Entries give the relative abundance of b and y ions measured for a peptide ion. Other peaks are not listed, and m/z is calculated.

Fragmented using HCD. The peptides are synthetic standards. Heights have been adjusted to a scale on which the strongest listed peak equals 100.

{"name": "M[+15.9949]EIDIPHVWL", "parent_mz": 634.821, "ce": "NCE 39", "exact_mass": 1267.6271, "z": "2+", "moz": [132.102,277.085,318.181,390.169,417.250,426.700,505.196,618.280,651.361,715.333,764.445,852.392,879.472,992.556], "height": [7,100,28,53,4,14,46,24,82,19,7,9,7,4], "ann": ["y_1","b_2","y_2","b_3","y_3","b_7^2+","b_4","b_5","y_5","b_6","y_6","b_7","y_7","y_8"]}

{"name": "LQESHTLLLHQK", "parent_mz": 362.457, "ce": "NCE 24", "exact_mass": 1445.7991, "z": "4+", "moz": [147.113,206.619,242.150,263.161,275.171,298.145,319.703,330.535,348.669,359.545,376.245,402.559,405.211,412.230,426.769,434.238,445.246,495.298,525.314,538.814,603.336,638.398,696.331,751.482,809.415,852.530], "height": [16,32,32,16,32,5,21,16,11,37,11,47,5,100,37,47,37,21,100,26,16,74,5,21,11,11], "ann": ["y_1","y_3^2+","b_2","y_4^2+","y_2","b_5^2+","y_5^2+","y_8^3+","b_6^2+","y_9^3+","y_6^2+","y_10^3+","b_7^2+","y_3","y_7^2+","b_11^3+","y_11^3+","y_8^2+","y_4","y_9^2+","y_10^2+","y_5","b_6","y_6","b_7","y_7"]}

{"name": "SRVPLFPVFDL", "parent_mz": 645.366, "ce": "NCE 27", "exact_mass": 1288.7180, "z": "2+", "moz": [132.102,244.140,247.129,343.209,350.711,394.197,399.237,448.771,522.305,553.346,579.819,590.318,700.414,737.387,896.535,947.524,1043.604,1158.631], "height": [5,3,22,6,4,16,36,9,4,13,1,32,100,5,67,2,24,15], "ann": ["y_1","b_2","y_2","b_3","b_6^2+","y_3","b_7^2+","b_8^2+","b_9^2+","b_5","b_10^2+","y_5","b_6","y_6","b_8","y_8","b_9","b_10"]}

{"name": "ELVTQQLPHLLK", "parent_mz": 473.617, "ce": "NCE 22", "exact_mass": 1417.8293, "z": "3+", "moz": [147.113,243.134,260.197,304.200,342.202,360.742,373.281,424.771,488.801,539.324,588.859,607.393,645.401,699.367,720.477,848.535], "height": [3,10,2,4,2,5,1,10,20,100,35,17,1,1,4,7], "ann": ["y_1","b_2","y_2","y_5^2+","b_3","y_6^2+","y_3","y_7^2+","y_8^2+","y_9^2+","y_10^2+","y_5","y_11^2+","b_6","y_6","y_7"]}